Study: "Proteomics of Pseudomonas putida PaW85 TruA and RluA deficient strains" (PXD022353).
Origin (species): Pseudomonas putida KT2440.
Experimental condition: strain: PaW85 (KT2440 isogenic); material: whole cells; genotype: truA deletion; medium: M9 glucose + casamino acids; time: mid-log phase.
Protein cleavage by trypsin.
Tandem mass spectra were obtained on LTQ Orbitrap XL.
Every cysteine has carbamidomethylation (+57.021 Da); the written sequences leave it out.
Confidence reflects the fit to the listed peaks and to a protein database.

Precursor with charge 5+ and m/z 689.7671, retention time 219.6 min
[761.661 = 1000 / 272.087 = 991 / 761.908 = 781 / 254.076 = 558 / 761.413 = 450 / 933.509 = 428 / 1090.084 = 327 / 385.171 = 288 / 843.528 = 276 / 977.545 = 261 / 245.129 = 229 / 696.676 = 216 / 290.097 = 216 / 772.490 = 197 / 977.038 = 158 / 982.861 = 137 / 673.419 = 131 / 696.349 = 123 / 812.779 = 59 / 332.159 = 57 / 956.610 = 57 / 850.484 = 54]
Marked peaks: 673.42: y6, 772.49: y7 +V, 843.53: y8 +A, 956.61: y9 +L, 977.04: y18²⁺, 1090.08: y20²⁺ +PE, 933.51: y26³⁺, 290.10: b3 +DSS, 272.09: b3-H2O, 385.17: b4-H2O, 245.13: internal PF, 332.16: internal PFS, 977.55: y18²⁺ M+1
Ranking:
1. DSSIPFSYLAGKPEPVGYSHDIQLAVVDALKK: good, 90%
Elemental formula: C158H246N38O48; Calculated mass: 3443.7977 Da; Precursor error: +0.4 ppm; Intensity explained: 52%; Protein match: Glutamate / aspartate ABC transporter-periplasmic binding protein (gltI, Q88NY2); Protein's organism: Pseudomonas putida; Order not shown by the fragments: D1-S3, I4-F6, S7-K12, P13-E14, P15-Q23, V27-K32